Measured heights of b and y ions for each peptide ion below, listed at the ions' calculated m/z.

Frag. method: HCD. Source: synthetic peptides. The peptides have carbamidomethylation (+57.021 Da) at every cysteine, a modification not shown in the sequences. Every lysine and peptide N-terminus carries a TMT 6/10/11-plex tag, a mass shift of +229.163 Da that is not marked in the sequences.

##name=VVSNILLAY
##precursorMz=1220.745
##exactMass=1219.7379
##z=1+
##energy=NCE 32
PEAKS
329.239=22.0 "b1"
428.307=22.0 "b2"
515.339=14.0 "b3"
629.382=68.0 "b4"
742.466=85.0 "b5"
855.550=100.0 "b6"
968.634=59.0 "b7"
1039.671=28.0 "b8"

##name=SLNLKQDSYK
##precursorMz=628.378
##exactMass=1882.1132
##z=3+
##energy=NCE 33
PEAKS
317.202=2.0 "b1"
376.276=2.0 "y1"
430.286=1.0 "b2"
507.839=2.0 "b5(2+)"
544.329=2.0 "b3"
571.869=2.0 "b6(2+)"
613.861=1.0 "y6(2+)"
626.371=9.0 "y3"
629.382=100.0 "b7(2+)"
727.424=1.0 "y8(2+)"
741.398=2.0 "y4"
869.457=2.0 "y5"

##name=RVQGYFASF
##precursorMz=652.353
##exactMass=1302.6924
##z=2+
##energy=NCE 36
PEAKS
166.086=52.0 "y1"
253.118=48.0 "y2"
324.155=2.0 "y3"
335.714=14.0 "b4(2+)"
386.271=9.0 "b1"
417.245=55.0 "b5(2+)"
485.340=5.0 "b2"
490.779=100.0 "b6(2+)"
526.298=66.0 "b7(2+)"
569.814=24.0 "b8(2+)"
613.398=5.0 "b3"
670.420=14.0 "b4"
833.483=51.0 "b5"
980.552=45.0 "b6"
1051.589=23.0 "b7"
1138.621=8.0 "b8"

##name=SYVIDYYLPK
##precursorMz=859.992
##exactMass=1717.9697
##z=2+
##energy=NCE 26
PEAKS
317.202=7.0 "b1"
376.276=4.0 "y1"
473.328=100.0 "y2"
480.266=10.0 "b2"
579.334=22.0 "b3"
586.413=18.0 "y3"
692.418=22.0 "b4"
749.476=16.0 "y4"
807.445=64.0 "b5"
912.539=54.0 "y5"
970.508=19.0 "b6"
1027.566=22.0 "y6"
1133.572=23.0 "b7"
1140.650=17.0 "y7"
1239.719=5.0 "y8"
1246.656=65.0 "b8"
1402.782=7.0 "y9"

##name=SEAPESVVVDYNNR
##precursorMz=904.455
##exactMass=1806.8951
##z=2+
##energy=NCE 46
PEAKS
175.119=55.0 "y1"
289.162=46.0 "y2"
317.202=99.0 "b1"
403.205=7.0 "y3"
446.245=100.0 "b2"
517.282=66.0 "b3"
566.268=58.0 "y4"
614.335=5.0 "b4"
681.295=3.0 "y5"
743.377=28.0 "b5"
780.363=3.0 "y6"
830.409=34.0 "b6"
879.432=2.0 "y7"
929.478=9.0 "b7"
1028.546=2.0 "b8"
1065.532=2.0 "y9"
1291.628=3.0 "y11"

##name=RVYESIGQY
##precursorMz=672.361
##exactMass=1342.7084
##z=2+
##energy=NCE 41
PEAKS
182.081=55.9 "y1"
310.140=3.2 "y2"
367.161=2.1 "y3"
386.271=44.1 "b1"
389.226=73.1 "b4(2+)"
432.742=100.0 "b5(2+)"
485.340=8.6 "b2"
489.285=19.4 "b6(2+)"
517.795=38.7 "b7(2+)"
581.825=16.1 "b8(2+)"
648.403=17.2 "b3"
777.446=74.2 "b4"
864.478=87.1 "b5"
977.562=18.3 "b6"
1034.583=39.8 "b7"
1162.642=5.4 "b8"

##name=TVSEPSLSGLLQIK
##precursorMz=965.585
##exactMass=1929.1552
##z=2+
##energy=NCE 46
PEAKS
331.218=100.0 "b1"
376.276=51.0 "y1"
430.286=56.0 "b2"
489.360=19.0 "y2"
517.318=54.0 "b3"
617.418=12.0 "y3"
646.361=55.0 "b4"
730.502=8.0 "y4"
743.414=6.0 "b5"
830.446=15.0 "b6"
843.586=1.0 "y5"
900.608=2.0 "y6"
943.530=4.0 "b7"
987.640=2.0 "y7"
1030.562=4.0 "b8"
1087.583=9.0 "b9"
1200.667=3.0 "b10"
1284.809=1.0 "y10"

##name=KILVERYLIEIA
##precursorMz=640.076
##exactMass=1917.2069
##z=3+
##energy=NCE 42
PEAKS
203.139=38.7 "y2"
294.218=100.0 "b1(2+)"
350.760=64.5 "b2(2+)"
407.302=87.1 "b3(2+)"
456.836=70.9 "b4(2+)"
521.357=90.3 "b5(2+)"
587.428=22.6 "b1"
599.408=67.7 "b6(2+)"
680.939=41.9 "b7(2+)"
737.482=83.9 "b8(2+)"
794.024=67.7 "b9(2+)"
858.545=67.7 "b10(2+)"
877.514=22.6 "y7"
1105.625=25.8 "y9"
1218.709=29.0 "y10"

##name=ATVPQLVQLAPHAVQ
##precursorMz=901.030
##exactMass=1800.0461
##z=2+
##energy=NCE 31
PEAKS
147.076=5.0 "y1"
246.145=1.0 "y2"
301.207=11.0 "b1"
317.182=3.0 "y3"
402.255=22.0 "b2"
454.241=13.0 "y4"
501.323=70.0 "b3"
551.294=100.0 "y5"
622.331=17.0 "y6"
726.435=16.0 "b5"
735.415=5.0 "y7"
742.943=62.0 "b12(2+)"
778.462=68.0 "b13(2+)"
827.996=57.0 "b14(2+)"
839.519=22.0 "b6"
863.473=3.0 "y8"
938.587=24.0 "b7"
962.542=2.0 "y9"
1066.646=20.0 "b8"
1075.626=1.0 "y10"
1179.730=25.0 "b9"
1250.767=57.0 "b10"
1300.737=12.0 "y12"
1399.806=1.0 "y13"